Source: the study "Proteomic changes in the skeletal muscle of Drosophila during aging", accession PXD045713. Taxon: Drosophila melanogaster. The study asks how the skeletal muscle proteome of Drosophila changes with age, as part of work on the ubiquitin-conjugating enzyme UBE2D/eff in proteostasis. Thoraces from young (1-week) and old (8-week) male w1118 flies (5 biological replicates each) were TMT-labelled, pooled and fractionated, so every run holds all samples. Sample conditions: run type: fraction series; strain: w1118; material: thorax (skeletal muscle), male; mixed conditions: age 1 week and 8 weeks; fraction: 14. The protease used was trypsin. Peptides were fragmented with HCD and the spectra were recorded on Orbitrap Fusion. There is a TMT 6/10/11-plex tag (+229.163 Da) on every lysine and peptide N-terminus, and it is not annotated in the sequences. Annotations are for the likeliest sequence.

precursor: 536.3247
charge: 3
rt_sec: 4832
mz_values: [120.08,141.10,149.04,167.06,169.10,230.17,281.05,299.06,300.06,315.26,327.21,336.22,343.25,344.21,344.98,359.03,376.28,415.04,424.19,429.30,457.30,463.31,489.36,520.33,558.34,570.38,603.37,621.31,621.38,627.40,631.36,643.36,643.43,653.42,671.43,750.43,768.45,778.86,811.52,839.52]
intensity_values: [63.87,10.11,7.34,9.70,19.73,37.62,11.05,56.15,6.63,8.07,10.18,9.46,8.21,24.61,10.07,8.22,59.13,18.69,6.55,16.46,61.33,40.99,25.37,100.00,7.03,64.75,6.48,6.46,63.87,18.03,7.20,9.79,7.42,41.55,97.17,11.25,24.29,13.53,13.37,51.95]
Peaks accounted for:
* 376.28 = y1+
* 463.31 = y2+
* 520.33 = y3+
* 621.38 = y4+
* 768.45 = y5+
* 344.21 = b1+
* 457.30 = b2+
* 570.38 = b3+
* 671.43 = b4+
* 839.52 = b6+
* 603.37 = y4-H2O+
* 750.43 = y5-H2O+
* 653.42 = b4-H2O+
* 429.30 = a2+
* 643.43 = a4+
* 811.52 = a6+
* 141.10 = int. PA-CO
* 169.10 = int. PA
* 120.08 = imm F
* 230.17 = tag ion
Leading candidate: NILTPAFTGSK (99%)
Modifications: only the fixed ones
Precursor error: +1.7 ppm
Explained intensity: 76%
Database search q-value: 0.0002
Order taken from the database: P5-A6